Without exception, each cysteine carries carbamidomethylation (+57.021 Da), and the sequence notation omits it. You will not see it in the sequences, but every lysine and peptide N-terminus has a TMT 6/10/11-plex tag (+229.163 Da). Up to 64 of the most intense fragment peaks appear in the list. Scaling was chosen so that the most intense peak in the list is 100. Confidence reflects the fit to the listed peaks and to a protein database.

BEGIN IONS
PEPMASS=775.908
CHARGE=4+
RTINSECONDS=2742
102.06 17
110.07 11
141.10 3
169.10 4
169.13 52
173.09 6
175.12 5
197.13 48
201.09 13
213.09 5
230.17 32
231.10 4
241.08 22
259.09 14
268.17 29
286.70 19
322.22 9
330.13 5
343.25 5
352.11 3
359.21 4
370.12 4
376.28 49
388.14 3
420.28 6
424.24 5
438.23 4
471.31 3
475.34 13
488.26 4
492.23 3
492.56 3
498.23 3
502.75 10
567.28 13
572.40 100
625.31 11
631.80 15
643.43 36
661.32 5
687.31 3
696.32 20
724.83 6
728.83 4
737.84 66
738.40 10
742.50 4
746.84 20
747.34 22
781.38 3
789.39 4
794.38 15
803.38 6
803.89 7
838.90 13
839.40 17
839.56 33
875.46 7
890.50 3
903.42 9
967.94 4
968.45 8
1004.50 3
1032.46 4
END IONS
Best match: EEHLHEEEETIAEEEVVPVAPVK [99%]
Elemental formula: C131[13C]8H220N30[15N]2O47 | Intensity explained: 94% | Backbone bonds with an ion: 21 of 22 | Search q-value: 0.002 | Protein: Titin (Ttn, A2ASS6) | Position in protein: 10831-10853 | Organism: Mus musculus | Cleavage: one end was not made by the enzyme | Order not fixed by the main ion series: none
Assignments:
| m/z | ion |
|---|---|
| 376.28 | y1+ +K |
| 475.34 | y2+ +V |
| 572.40 | y3+ +P |
| 286.70 | y3++ |
| 643.43 | y4+ +A |
| 322.22 | y4++ |
| 742.50 | y5+ +V |
| 839.56 | y6+ +P |
| 420.28 | y6++ |
| 359.21 | b1+ +E |
| 488.26 | b2+ +E |
| 625.31 | b3+ +H |
| 738.40 | b4+ +L |
| 875.46 | b5+ +H |
| 438.23 | b5++ |
| 1004.50 | b6+ +E |
| 502.75 | b6++ |
| 567.28 | b7++ +E |
| 631.80 | b8++ +E |
| 696.32 | b9++ +E |
| 746.84 | b10++ +T |
| 498.23 | b10+++ |
| 803.38 | b11++ +I |
| 838.90 | b12++ +A |
| 903.42 | b13++ +E |
| 967.94 | b14++ +E |
| 1032.46 | b15++ +E |
| 687.31 | b9-H2O++ |
| 737.84 | b10-H2O++ |
| 794.38 | b11-H2O++ |
| 141.10 | int. AP-CO |
| 169.10 | int. AP |
| 169.13 | int. VP-CO |
| 173.09 | int. AE-CO |
| 197.13 | int. VP |
| 201.09 | int. AE |
| 213.09 | int. ET-H2O |
| 231.10 | int. ET |
| 241.08 | int. EE-H2O |
| 259.09 | int. EE |
| 268.17 | int. PVA |
| 330.13 | int. AEE |
| 370.12 | int. EEE-H2O |
| 388.14 | int. EEE |
| 102.06 | immonium E |
| 110.07 | immonium H |
| 230.17 | tag ion |
| 747.34 | b10++ 13C |
| 803.89 | b11++ 13C |
| 839.40 | b12++ 13C |
| 968.45 | b14++ 13C |

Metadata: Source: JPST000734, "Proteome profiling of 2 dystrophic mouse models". The sample was sourced from Mus musculus. Protein cleavage by trypsin. Acquisition details: instrument Q Exactive, fragmentation HCD.